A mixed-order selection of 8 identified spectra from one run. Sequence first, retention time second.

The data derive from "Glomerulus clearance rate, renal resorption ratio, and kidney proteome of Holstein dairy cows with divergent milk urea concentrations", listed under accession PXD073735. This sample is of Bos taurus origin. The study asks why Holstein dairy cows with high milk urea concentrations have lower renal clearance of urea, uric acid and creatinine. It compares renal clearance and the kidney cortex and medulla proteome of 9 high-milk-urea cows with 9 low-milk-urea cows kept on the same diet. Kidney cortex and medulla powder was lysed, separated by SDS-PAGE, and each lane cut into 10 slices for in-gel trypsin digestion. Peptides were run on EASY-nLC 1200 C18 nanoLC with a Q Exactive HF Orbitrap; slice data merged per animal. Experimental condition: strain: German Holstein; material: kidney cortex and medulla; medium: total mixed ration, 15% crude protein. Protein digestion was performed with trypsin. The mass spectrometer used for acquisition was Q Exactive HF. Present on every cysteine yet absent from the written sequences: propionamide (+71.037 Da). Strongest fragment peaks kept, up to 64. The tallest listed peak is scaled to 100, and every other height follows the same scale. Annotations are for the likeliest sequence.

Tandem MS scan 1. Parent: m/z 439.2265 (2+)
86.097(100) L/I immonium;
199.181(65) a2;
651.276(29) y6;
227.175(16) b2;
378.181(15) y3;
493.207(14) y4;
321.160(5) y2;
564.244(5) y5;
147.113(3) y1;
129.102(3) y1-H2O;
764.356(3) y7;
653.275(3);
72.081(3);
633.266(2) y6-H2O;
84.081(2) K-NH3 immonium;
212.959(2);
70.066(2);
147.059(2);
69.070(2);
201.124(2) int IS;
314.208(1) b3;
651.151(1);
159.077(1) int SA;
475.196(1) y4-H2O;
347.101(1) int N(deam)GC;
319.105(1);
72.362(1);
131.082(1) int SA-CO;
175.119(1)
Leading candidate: IISAN(deam)GCK
Assignment confidence: 99%
Eluted at 20.7 min

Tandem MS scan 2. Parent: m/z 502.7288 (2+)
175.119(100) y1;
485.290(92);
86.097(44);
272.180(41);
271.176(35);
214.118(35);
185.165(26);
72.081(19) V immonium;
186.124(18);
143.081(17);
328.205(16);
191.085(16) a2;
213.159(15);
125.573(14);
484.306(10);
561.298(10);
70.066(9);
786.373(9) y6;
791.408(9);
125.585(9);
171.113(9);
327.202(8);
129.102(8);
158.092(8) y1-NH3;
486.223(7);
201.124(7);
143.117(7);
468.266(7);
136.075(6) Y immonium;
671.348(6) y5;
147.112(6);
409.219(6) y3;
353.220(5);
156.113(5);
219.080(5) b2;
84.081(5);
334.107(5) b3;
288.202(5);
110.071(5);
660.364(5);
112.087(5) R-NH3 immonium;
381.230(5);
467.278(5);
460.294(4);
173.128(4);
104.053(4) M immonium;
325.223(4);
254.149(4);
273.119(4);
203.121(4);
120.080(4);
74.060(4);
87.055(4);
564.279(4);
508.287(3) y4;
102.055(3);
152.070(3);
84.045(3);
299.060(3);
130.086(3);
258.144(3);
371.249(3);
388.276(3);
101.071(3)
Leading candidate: SMDYVAYR
Assignment confidence: 98%
Eluted at 40.4 min

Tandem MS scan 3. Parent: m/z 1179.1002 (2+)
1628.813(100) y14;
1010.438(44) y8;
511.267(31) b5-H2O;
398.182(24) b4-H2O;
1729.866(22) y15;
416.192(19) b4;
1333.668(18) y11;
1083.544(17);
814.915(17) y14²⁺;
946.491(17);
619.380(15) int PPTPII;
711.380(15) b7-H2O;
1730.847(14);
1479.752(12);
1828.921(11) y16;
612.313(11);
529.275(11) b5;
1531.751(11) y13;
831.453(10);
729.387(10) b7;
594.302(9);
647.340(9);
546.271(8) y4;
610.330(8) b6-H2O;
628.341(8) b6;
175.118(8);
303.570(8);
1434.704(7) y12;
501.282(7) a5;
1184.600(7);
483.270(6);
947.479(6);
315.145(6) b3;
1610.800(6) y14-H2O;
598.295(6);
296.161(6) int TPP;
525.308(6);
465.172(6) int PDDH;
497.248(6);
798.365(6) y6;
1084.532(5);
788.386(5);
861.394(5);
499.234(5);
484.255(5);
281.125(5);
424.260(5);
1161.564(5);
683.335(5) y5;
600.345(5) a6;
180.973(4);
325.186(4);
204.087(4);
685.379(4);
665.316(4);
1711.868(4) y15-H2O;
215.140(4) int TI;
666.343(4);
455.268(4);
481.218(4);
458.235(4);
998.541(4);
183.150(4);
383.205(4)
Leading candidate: AGWTIVTPPTPIIPDDHPLWM
Assignment confidence: 99%
Eluted at 88.1 min

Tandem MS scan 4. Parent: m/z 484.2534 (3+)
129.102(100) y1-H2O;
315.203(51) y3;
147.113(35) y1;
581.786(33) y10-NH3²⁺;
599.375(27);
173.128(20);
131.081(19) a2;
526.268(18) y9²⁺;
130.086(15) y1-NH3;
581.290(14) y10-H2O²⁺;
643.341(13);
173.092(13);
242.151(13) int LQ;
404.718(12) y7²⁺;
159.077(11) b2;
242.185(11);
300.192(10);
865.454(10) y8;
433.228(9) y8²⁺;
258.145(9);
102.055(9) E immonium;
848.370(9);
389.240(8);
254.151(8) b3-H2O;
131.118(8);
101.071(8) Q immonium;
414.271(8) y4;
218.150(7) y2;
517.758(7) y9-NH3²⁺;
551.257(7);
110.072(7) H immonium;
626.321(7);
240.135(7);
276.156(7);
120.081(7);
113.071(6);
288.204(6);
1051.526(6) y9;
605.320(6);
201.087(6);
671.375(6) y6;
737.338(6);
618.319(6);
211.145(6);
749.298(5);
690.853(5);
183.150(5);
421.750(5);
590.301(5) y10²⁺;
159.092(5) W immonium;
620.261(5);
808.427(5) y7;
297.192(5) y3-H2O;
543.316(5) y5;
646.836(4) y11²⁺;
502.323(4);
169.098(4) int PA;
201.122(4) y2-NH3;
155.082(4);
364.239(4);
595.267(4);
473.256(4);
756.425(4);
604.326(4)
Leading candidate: ASLQWGHQEVPAK
Assignment confidence: 99%
Eluted at 42.3 min

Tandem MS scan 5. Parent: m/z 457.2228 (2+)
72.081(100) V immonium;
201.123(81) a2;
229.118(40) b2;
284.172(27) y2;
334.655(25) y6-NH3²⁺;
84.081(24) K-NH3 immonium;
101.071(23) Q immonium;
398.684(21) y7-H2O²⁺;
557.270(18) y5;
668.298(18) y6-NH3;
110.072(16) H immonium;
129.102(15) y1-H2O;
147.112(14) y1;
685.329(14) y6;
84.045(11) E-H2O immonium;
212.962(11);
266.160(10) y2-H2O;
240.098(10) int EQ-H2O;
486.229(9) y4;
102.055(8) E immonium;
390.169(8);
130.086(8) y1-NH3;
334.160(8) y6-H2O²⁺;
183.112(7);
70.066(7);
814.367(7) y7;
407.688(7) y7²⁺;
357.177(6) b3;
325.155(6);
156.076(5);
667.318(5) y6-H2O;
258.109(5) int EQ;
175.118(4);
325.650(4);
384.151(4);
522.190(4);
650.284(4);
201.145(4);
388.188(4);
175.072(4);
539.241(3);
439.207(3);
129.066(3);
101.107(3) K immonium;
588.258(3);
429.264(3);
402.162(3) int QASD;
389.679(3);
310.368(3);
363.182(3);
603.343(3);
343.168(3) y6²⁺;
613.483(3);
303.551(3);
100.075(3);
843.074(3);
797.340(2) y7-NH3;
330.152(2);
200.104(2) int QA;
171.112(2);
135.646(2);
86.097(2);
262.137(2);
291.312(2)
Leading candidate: VEQASDHK
Assignment confidence: 99%
Eluted at 8.0 min

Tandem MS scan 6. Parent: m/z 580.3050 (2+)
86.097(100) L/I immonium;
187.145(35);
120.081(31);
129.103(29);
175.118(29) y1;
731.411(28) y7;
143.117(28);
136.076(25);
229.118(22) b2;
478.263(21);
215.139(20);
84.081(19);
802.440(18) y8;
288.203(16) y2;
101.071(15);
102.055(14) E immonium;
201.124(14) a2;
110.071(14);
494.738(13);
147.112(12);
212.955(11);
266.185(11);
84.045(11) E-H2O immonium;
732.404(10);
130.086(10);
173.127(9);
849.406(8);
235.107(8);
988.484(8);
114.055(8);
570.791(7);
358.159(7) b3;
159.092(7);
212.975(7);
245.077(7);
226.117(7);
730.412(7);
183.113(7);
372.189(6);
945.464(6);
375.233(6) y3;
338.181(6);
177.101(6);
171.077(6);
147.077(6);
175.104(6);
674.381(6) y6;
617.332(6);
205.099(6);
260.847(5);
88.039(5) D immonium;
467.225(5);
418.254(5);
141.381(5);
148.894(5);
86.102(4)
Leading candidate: LDEAGGLQ(deam)SLR
Assignment confidence: 95%
Eluted at 50.0 min

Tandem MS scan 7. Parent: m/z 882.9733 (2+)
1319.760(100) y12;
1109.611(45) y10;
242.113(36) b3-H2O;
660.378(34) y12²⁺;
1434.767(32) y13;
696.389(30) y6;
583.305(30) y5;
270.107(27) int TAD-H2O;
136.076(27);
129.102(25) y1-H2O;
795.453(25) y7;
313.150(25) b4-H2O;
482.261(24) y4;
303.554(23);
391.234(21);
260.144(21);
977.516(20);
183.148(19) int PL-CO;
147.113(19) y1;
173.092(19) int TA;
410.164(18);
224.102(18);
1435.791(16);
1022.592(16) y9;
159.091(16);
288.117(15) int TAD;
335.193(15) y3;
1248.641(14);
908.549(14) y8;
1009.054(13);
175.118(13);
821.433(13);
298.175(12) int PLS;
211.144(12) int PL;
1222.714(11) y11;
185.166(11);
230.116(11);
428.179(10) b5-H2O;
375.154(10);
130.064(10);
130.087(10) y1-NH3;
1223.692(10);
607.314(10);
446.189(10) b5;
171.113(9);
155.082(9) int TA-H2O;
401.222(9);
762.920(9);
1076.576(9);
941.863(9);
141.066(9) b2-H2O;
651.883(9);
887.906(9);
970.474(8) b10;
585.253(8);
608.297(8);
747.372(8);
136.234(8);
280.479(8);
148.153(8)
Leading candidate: ASTADPLSNLVLTFSTK
Assignment confidence: 99%
Eluted at 86.4 min

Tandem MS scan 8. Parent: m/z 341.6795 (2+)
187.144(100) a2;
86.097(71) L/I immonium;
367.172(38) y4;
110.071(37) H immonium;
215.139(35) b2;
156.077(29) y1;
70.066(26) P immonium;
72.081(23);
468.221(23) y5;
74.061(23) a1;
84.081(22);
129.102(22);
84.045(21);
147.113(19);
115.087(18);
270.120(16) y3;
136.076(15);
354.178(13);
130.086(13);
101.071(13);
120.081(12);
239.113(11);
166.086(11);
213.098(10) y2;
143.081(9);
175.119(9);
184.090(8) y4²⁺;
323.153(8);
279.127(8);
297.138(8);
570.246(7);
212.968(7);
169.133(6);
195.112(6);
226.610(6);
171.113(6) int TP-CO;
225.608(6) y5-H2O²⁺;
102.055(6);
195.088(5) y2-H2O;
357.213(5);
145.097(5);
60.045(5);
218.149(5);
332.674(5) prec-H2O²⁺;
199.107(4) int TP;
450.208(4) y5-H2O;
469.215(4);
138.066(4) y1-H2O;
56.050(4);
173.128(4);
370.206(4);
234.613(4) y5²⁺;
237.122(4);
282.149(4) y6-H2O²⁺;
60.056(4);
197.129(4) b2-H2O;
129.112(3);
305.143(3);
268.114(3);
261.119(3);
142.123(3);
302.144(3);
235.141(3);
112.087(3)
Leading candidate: TLTPGGH
Assignment confidence: 98%
Eluted at 16.8 min